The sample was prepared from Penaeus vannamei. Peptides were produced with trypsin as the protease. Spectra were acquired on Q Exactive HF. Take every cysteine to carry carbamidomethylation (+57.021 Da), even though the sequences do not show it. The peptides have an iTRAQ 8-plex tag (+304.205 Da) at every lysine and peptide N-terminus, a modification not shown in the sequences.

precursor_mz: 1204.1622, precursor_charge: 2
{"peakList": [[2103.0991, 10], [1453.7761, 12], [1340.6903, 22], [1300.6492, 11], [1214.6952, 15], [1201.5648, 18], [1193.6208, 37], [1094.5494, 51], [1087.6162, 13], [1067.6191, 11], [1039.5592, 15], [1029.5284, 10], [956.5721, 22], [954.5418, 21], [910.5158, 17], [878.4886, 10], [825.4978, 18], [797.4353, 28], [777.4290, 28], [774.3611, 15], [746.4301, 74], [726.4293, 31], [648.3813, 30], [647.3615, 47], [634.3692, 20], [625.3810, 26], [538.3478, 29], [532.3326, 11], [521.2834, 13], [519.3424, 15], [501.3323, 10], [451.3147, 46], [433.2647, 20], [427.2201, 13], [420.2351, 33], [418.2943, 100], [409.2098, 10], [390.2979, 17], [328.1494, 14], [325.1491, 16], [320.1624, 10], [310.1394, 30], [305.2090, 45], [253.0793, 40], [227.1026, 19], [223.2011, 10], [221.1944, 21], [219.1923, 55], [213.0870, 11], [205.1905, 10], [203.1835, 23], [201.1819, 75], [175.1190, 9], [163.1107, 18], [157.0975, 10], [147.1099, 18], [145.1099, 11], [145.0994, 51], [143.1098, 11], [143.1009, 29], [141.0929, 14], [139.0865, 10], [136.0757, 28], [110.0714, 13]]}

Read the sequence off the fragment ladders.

Precursor neutral mass is 2406.310 Da (m/z 1204.1622, charge state 2+).

y series, C-terminal end first, starting from the mass of water plus a proton (19.018):
y1 451.3147: +432.2969 = K(+304.21)
y2 538.3478: +87.0331 = S
y3 625.3810: +87.0332 = S
y4 726.4293: +101.0483 = T
y5 825.4978: +99.0685 = V
y6 954.5418: +129.0440 = E
y7 1067.6191: +113.0773 = L/I
y8 1214.6952: +147.0761 = F
Last y -> MH+ (whole peptide): 1192.62 = a gap of unknown composition

Beginning at a proton (1.007), read the b ions from the N-terminus:
b1 418.2943: +417.2870 = L/I with the terminal +304.21
b2 519.3424: +101.0481 = T
b3 648.3813: +129.0389 = E
b4 777.4290: +129.0477 = E
b5 878.4886: +101.0596 = T
b7 1094.5494: +216.0608 = a mass that would fit D + T, or E + S
b8 1193.6208: +99.0714 = V
b9 1340.6903: +147.0695 = F
b10 1453.7761: +113.0858 = L/I

Reading, N- to C-terminus: LTEET[216.0608]VFLEVTSSK (unresolved stretches are given as masses). Leu and Ile weigh the same, so both are written L.

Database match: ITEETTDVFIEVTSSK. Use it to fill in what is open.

TD accounts for the 216.0608 gap (calc. 216.075).
Its calculated mass is 2406.299 Da, and the precursor gives 2406.310.

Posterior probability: 0.99
Labelled peaks: a1 (390.2979), b1 (418.2943), y1 (451.3147), b2-H2O (501.3323), b2 (519.3424), y2 (538.3478), y3 (625.3810), b3 (648.3813), y4 (726.4293), b4 (777.4290), y5 (825.4978), b5 (878.4886), y6 (954.5418), y7 (1067.6191), b7 (1094.5494), b8 (1193.6208), y8 (1214.6952), b9 (1340.6903), b10 (1453.7761)